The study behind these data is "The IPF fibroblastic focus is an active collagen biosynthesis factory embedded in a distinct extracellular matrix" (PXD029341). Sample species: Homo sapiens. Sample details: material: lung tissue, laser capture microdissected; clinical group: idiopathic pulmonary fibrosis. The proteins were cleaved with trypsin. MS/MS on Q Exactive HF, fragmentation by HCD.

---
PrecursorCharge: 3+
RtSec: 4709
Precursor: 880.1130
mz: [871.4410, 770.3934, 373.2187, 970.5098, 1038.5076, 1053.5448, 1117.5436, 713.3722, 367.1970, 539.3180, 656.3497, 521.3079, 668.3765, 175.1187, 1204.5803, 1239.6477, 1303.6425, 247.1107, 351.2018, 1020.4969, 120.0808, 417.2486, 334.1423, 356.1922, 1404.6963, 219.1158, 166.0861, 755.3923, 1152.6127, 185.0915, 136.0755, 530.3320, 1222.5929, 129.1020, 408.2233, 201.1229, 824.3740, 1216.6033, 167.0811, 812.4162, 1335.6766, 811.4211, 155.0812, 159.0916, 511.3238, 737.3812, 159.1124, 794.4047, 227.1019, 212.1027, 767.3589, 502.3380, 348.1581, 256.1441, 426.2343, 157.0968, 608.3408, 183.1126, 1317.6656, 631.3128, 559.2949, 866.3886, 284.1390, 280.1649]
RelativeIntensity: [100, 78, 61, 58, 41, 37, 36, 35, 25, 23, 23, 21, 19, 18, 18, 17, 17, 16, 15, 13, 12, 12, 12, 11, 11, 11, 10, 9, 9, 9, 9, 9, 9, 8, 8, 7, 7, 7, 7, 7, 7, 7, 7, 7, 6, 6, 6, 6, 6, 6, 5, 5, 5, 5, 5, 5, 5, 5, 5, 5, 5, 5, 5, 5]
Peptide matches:
1. LTGPGLSEGPEPSISVM(ox)VTGGPWPTR: high
Modifications: oxidation on M17
Molecular formula: C116H184N30O38S
Mass error: +2.4 ppm
Share of listed intensity explained: 85%
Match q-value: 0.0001
Species: Homo sapiens
Residues the ladder does not order: L1-G5, S7-E8, P10-E11, P12-S13, P24-T25
Interpreted peaks: 155.0812 GP internal, 157.0968 PS-CO internal, 159.0916 imm(W), 167.0811 PS-H2O internal, 175.1187 y1+, 183.1126 LS-H2O internal, 185.0915 PS internal, 201.1229 LS internal, 212.1027 GPG internal, 219.1158 VM(ox)-CO internal, 227.1019 PE internal, 247.1107 VM(ox) internal, 256.1441 PW-CO internal, 284.1390 PW internal, 334.1423 SVM(ox) internal, 348.1581 M(ox)VT internal, 351.2018 b4-H2O+, 356.1922 y3-NH3+, 373.2187 y3+, 408.2233 b5-H2O+, 426.2343 b5+, 511.3238 a6+, 521.3079 b6-H2O+, 539.3180 b6+, 559.2949 y4+, 608.3408 b7-H2O+, 631.3128 PSISVM(ox) internal, 656.3497 y5+, 713.3722 y6+, 737.3812 b8-H2O+, 755.3923 b8+, 770.3934 y7+, 794.4047 b9-H2O+, 812.4162 b9+, 871.4410 y8+, 970.5098 y9+, 1020.4969 b11-H2O+, 1038.5076 b11+, 1053.5448 y10-CH4SO+, 1117.5436 y10+, 1152.6127 y11-CH4SO+, 1204.5803 b13-H2O+, 1216.6033 y11+, 1222.5929 b13+, 1239.6477 y12-CH4SO+, 1303.6425 y12+, 1317.6656 b14-H2O+, 1335.6766 b14+, 1404.6963 b15-H2O+